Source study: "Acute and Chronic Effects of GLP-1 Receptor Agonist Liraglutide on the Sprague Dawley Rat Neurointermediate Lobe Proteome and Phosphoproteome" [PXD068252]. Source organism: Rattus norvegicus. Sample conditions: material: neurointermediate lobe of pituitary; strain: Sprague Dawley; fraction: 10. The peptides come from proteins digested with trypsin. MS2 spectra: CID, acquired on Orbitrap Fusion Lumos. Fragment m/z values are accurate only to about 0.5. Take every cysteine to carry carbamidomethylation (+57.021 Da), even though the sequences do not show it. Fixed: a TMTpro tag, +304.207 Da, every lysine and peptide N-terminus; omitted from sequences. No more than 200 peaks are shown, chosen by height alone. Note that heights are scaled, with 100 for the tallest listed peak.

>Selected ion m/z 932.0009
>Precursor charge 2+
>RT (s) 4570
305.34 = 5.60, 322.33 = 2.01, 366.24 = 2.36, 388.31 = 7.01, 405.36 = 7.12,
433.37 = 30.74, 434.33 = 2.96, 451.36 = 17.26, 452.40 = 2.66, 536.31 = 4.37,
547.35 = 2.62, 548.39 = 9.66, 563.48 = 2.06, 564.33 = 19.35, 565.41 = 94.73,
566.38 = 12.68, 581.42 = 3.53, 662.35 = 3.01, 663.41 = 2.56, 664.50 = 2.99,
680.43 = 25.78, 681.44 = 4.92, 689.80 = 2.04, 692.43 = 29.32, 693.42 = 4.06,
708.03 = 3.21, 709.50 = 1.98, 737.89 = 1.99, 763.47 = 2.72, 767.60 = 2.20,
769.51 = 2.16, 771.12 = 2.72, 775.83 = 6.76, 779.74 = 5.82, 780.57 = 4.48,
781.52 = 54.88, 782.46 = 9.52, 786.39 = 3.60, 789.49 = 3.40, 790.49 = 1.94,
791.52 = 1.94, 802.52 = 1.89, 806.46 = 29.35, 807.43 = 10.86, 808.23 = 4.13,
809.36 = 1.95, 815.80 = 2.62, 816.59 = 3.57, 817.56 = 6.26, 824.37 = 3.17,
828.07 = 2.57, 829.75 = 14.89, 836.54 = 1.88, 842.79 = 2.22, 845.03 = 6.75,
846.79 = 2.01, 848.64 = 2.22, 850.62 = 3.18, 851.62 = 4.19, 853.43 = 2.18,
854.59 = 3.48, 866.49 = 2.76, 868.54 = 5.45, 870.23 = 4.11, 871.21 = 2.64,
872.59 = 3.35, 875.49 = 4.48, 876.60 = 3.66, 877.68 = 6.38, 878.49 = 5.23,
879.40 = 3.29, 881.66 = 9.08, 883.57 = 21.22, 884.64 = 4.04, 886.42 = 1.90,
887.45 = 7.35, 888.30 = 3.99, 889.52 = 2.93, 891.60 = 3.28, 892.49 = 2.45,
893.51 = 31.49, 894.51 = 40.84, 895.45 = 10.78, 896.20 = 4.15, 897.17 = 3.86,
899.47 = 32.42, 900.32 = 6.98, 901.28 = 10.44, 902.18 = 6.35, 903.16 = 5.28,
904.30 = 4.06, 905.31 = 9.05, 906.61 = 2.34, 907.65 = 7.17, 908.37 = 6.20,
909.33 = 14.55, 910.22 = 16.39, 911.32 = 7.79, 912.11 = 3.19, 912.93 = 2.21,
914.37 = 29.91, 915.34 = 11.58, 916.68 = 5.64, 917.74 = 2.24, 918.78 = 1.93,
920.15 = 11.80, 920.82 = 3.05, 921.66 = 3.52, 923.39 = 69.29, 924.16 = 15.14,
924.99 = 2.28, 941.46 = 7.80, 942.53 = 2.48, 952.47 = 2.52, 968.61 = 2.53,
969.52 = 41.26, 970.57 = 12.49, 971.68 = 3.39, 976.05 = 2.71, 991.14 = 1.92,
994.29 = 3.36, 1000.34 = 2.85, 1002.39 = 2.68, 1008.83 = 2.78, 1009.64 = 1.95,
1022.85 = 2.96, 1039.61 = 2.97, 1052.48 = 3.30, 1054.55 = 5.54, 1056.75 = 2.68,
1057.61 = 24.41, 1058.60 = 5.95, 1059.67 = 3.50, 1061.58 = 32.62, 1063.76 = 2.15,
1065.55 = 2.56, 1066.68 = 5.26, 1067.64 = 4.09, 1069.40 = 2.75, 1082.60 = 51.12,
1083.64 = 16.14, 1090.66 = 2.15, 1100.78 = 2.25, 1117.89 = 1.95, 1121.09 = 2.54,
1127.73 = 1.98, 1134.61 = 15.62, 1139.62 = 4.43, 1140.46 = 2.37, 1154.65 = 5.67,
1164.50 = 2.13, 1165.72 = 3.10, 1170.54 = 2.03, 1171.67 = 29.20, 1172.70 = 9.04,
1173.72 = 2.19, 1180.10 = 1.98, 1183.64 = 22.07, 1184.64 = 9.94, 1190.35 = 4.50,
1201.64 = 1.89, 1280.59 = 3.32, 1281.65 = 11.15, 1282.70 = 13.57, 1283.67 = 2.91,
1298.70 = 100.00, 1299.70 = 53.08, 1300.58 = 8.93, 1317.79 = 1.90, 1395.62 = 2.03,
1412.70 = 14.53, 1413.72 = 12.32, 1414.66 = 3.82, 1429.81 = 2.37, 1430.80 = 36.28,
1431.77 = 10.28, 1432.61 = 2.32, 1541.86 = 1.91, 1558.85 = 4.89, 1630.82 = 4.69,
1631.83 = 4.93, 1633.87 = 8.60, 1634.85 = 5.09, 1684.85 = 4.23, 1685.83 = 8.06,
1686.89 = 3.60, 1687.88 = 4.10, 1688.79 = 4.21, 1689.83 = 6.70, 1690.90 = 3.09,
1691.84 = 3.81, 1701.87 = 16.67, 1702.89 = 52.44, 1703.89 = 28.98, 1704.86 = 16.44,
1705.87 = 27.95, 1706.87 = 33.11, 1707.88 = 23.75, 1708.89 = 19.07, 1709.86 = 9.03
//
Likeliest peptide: QMQNYLTDNK (0.99)
Modifications: only the fixed ones | Elemental formula: C68[13C]14H133N17[15N]4O25S | Mass error: +1.0 ppm | Backbone bonds with an ion: 9 of 9 | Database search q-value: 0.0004 | Precursor neutral mass: 1861.987 Da
Matched peaks: 405.36 [a1] | 433.37 [b1 or y1-H2O] | 451.36 [y1] | 452.40 [y1 iso1] | 536.31 [a2] | 548.39 [y2-NH3] | 564.33 [b2] | 565.41 [y2] | 566.38 [y2 iso1] | 664.50 [a3] | 680.43 [y3] | 681.44 [y3 iso1] | 692.43 [b3] | 693.42 [b3 iso1] | 763.47 [y4-H2O] | 781.52 [y4] | 782.46 [y4 iso1] | 789.49 [b4-NH3] | 790.49 [b4-NH3 iso1] | 806.46 [b4] | 807.43 [b4 iso1] | 894.51 [y5] | 895.45 [y5 iso1] | 923.39 [precursor-H2O++] | 952.47 [b5-NH3] | 969.52 [b5] | 970.57 [b5 iso1] | 1039.61 [y6-H2O] | 1057.61 [y6] | 1058.60 [y6 iso1] | 1065.55 [b6-NH3] | 1082.60 [b6] | 1083.64 [b6 iso1] | 1154.65 [y7-NH3] | 1165.72 [b7-H2O] | 1171.67 [y7] | 1172.70 [y7 iso1] | 1183.64 [b7] | 1184.64 [b7 iso1] | 1281.65 [b8-NH3] | 1282.70 [y8-NH3] | 1283.67 [y8-NH3 iso1] | 1298.70 [b8] | 1299.70 [y8] | 1300.58 [y8 iso1] | 1412.70 [b9] | 1430.80 [y9] | 1431.77 [y9 iso1]